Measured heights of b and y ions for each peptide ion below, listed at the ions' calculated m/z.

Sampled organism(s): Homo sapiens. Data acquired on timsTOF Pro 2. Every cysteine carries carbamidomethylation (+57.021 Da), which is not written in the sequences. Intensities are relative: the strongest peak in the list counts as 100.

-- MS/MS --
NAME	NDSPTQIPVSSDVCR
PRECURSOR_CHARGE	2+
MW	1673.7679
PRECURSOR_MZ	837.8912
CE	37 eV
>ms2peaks
(317.109; 24.1) "b3" / (335.150; 25.0) "y2" / (434.218; 8.6) "y3" / (515.210; 2.5) "b5" / (549.245; 5.6) "y4" / (636.277; 6.5) "y5"
(643.268; 14.9) "b6" / (723.309; 32.7) "y6" / (756.352; 47.8) "b7" / (822.377; 17.8) "y7" / (853.405; 5.2) "b8" / (919.430; 100.0) "y8"
(952.473; 17.1) "b9" / (1032.514; 15.1) "y9" / (1126.537; 8.1) "b11" / (1160.573; 10.4) "y10" / (1261.620; 5.4) "y11" / (1358.673; 12.6) "y12"
(1445.705; 18.0) "y13" / (1500.663; 13.7) "b14"

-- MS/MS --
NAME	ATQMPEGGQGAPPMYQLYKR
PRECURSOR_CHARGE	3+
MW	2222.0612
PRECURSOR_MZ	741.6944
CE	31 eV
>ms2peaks
(301.151; 29.8) "b3" / (354.214; 17.4) "y5^2" / (432.191; 37.5) "b4" / (466.277; 19.1) "y3" / (501.266; 16.1) "y7^2" / (529.244; 9.9) "b5"
(549.792; 13.5) "y8^2" / (579.361; 7.9) "y4" / (598.318; 54.9) "y9^2" / (633.837; 4.1) "y10^2" / (658.286; 7.3) "b6" / (662.348; 12.9) "y11^2"
(707.420; 13.5) "y5" / (715.308; 9.9) "b7" / (726.377; 33.7) "y12^2" / (754.888; 8.1) "y13^2" / (772.329; 9.6) "b8" / (783.398; 23.4) "y14^2"
(847.920; 7.9) "y15^2" / (870.483; 9.6) "y6" / (896.446; 100.0) "y16^2" / (900.388; 13.7) "b9" / (957.409; 9.7) "b10" / (961.966; 27.1) "y17^2"
(1001.524; 8.8) "y7" / (1025.995; 15.4) "y18^2" / (1028.447; 6.7) "b11" / (1076.519; 8.2) "y19^2" / (1098.576; 12.7) "y8" / (1195.629; 9.4) "y9"
(1323.688; 6.9) "y11" / (1353.593; 9.2) "b14"

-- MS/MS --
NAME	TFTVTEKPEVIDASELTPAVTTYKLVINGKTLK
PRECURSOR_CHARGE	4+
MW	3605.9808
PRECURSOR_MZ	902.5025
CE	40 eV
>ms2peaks
(350.171; 5.4) "b3" / (566.798; 36.5) "b10^2" / (623.340; 35.0) "b11^2" / (660.404; 28.1) "y6" / (680.853; 52.2) "b12^2" / (716.372; 68.5) "b13^2"
(759.888; 24.6) "b14^2" / (773.488; 25.1) "y7" / (807.425; 16.7) "b7" / (825.003; 37.4) "y15^2" / (872.556; 25.6) "y8" / (873.530; 67.0) "y16^2"
(924.054; 100.0) "y17^2" / (980.596; 29.1) "y18^2" / (985.640; 10.8) "y9" / (1033.520; 13.3) "b9" / (1045.117; 36.0) "y19^2" / (1088.633; 43.4) "y20^2"
(1113.735; 24.6) "y10" / (1124.152; 40.9) "y21^2" / (1132.589; 5.4) "b10" / (1181.665; 43.4) "y22^2" / (1245.672; 8.9) "b11" / (1478.894; 23.2) "y13"
(1577.963; 5.4) "y14"

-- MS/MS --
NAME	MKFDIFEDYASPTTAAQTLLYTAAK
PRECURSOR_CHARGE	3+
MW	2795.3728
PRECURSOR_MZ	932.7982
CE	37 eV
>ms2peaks
(390.235; 58.3) "y4" / (390.237; 41.0) "y7^2" / (504.790; 100.0) "y9^2" / (522.238; 35.3) "b4" / (553.298; 41.0) "y5" / (595.265; 38.1) "b9^2"
(630.784; 73.4) "b10^2" / (635.322; 41.7) "b5" / (666.382; 16.6) "y6" / (674.300; 54.7) "b11^2" / (722.826; 71.2) "b12^2" / (725.401; 82.7) "y14^2"
(768.917; 66.9) "y15^2" / (779.466; 39.6) "y7" / (782.391; 24.5) "b6" / (823.874; 45.3) "b14^2" / (859.393; 79.8) "b15^2" / (880.514; 16.6) "y8"
(911.433; 44.6) "b7" / (1008.002; 28.8) "y19^2" / (1008.572; 60.4) "y9" / (1009.464; 45.3) "b18^2" / (1026.460; 85.6) "b8" / (1079.609; 35.3) "y10"
(1081.536; 78.4) "y20^2" / (1122.548; 53.2) "b20^2" / (1150.647; 36.0) "y11" / (1189.523; 29.5) "b9" / (1251.694; 40.3) "y12" / (1260.561; 35.3) "b10"
(1269.126; 16.6) "y23^2" / (1347.593; 20.1) "b11" / (1449.795; 46.8) "y14"